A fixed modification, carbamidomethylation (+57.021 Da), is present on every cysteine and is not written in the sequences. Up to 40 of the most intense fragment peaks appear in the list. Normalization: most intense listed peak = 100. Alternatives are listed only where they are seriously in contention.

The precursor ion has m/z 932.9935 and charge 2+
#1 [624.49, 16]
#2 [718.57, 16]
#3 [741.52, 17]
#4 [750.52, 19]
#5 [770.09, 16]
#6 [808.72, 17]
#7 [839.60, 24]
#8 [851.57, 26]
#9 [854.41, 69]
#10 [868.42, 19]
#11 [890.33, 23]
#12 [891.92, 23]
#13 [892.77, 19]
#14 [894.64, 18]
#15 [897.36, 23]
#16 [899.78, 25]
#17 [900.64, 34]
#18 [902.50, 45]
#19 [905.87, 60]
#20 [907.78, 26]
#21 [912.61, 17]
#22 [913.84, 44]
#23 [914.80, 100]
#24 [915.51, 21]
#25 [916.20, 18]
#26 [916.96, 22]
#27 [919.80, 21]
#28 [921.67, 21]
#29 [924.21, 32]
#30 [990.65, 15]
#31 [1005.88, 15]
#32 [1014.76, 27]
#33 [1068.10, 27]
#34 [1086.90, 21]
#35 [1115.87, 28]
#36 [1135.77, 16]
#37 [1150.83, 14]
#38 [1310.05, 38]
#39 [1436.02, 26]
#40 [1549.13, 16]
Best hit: LAEELGHTANNGLDIAVK (prob. 90%)
Modified residues: none
Monoisotopic mass: 1863.9690 Da
Mass error: +1.8 ppm
Bonds covered: 6 of 17
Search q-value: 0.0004
Precursor neutral mass: 1863.972 Da
Residues whose order the peaks leave open: L1-L5, G6-H7, A9-N11, G12-D14, A16-K18
Peak labels: 718.57: b14++, 750.52: b7+, 851.57: b8+, 924.21: prec-H2O++, 1014.76: y10+, 1115.87: y11+, 1150.83: b11+, 1310.05: y13+, 1436.02: b14+, 1549.13: b15+

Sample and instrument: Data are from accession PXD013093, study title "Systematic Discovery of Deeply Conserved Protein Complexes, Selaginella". The sample is from Selaginella moellendorffii. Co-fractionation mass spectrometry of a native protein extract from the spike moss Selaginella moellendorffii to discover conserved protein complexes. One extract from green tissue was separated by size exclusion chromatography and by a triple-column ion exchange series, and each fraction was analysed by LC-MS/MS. The sample: run type: fraction series; material: green tissue; extract: native protein extract, size exclusion chromatography; fraction: SEC fraction 30. Proteolysis: trypsin. Acquisition instrument: Orbitrap Fusion Lumos. MS2 resolution: low (0.5 m/z tolerance).